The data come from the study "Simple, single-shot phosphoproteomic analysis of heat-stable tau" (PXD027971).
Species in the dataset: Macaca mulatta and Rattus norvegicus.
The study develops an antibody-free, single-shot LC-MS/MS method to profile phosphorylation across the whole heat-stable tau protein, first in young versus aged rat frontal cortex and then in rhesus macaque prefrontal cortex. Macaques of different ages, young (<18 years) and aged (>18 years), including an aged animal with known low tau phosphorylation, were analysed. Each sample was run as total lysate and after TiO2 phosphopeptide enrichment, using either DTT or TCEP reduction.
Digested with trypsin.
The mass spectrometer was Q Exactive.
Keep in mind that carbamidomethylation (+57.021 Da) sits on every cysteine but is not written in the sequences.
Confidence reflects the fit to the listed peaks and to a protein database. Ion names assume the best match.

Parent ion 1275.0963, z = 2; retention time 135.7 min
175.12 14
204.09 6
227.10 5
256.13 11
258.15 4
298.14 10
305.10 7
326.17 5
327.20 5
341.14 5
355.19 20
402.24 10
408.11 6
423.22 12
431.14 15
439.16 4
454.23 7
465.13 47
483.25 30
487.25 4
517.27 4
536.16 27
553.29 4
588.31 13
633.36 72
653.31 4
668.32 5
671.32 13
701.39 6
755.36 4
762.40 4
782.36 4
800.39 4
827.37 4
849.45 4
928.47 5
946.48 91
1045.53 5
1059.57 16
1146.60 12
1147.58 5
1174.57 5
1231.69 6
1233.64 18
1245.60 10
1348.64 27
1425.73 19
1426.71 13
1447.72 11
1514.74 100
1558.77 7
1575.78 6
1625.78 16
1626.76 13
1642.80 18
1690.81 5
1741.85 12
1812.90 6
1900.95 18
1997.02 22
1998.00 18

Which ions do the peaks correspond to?
423.22: y3 +FEK; 633.36: y5 +PI; 762.40: y6 +E; 946.48: y8 +PS; 1059.57: y9 +L; 1146.60: y10 +S; 1233.64: y11 +S; 1348.64: y12 +D; 1447.72: y13 +V; 1575.78: y14 +Q; 1690.81: y15 +D; 1900.95: y17 +PL; 258.15: y2-H2O; 928.47: y8-H2O; 1558.77: y14-NH3; 326.17: int PLD; 454.23: int PLDQ; 487.25: int EPIF

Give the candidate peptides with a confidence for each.
  ENSSGSSPLDQVDSSLPSEPIFEK	0.99

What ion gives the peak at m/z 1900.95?
The peak at m/z 1900.95 is the ion y17, which here means the last 17 residues (PLDQVDSSLPSEPIFEK), charge 1+.

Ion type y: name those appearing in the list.
y3, y5, y6, y8, y9, y10, y11, y12, y13, y14, y15 and y17.

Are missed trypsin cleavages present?
There are none.